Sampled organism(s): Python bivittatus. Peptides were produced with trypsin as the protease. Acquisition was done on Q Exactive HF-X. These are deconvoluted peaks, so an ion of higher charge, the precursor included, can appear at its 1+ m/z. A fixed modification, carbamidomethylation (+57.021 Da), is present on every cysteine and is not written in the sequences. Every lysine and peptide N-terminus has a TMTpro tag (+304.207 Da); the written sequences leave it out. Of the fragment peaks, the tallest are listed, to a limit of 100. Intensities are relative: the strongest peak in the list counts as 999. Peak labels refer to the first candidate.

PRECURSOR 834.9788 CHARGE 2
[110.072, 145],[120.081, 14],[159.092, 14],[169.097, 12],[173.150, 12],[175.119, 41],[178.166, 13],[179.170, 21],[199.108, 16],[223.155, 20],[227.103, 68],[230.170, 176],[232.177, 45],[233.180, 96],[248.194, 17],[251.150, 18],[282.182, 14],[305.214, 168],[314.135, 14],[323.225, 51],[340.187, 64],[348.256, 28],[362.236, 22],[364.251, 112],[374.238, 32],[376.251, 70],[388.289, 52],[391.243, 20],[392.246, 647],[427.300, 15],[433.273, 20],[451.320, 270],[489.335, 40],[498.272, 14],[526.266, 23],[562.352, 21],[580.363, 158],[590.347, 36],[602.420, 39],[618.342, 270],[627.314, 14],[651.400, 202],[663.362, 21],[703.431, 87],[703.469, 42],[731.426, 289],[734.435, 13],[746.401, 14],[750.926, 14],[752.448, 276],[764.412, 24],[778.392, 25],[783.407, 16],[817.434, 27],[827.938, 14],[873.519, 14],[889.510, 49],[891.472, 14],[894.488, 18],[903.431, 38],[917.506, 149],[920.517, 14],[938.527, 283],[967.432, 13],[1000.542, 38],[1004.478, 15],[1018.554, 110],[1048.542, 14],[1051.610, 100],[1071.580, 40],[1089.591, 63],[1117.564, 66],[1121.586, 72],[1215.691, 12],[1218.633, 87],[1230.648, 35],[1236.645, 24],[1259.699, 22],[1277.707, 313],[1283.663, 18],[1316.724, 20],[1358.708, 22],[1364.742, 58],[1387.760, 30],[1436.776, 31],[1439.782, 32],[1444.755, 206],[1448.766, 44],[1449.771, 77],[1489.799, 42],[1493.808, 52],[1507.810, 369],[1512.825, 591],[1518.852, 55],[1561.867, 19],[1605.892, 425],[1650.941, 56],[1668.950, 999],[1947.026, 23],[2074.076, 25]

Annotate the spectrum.
* 451.320 = y1 +K
* 580.363 = y2 +E
* 651.400 = y3 +A
* 752.448 = y4 +T
* 938.527 = y5 +W
* 1051.610 = y6 +I
* 1277.707 = y8 +PE
* 392.246 = b1 +S
* 618.342 = b3 +PE
* 731.426 = b4 +I
* 917.506 = b5 +W
* 1018.554 = b6 +T
* 1089.591 = b7 +A
* 1218.633 = b8 +E
* 562.352 = y2-H2O
* 734.435 = y4-H2O
* 920.517 = y5-H2O
* 1259.699 = y8-H2O
* 1000.542 = b6-H2O
* 1071.580 = b7-H2O
* 364.251 = a1
* 590.347 = a3
* 703.431 = a4
* 889.510 = a5
* 1668.950 = parent
* 199.108 = int. PE-CO
* 227.103 = int. PE
* 340.187 = int. PEI
* 526.266 = int. PEIW
* 627.314 = int. PEIWT
* 159.092 = W immonium
* 305.214 = tag ion

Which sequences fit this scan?
SPEIWTAEK [0.99]

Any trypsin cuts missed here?
No missed sites.

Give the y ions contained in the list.
y1, y2, y3, y4, y5, y6 and y8.

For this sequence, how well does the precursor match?
That is an error of +3.0 ppm, since the calculated m/z is 834.9763.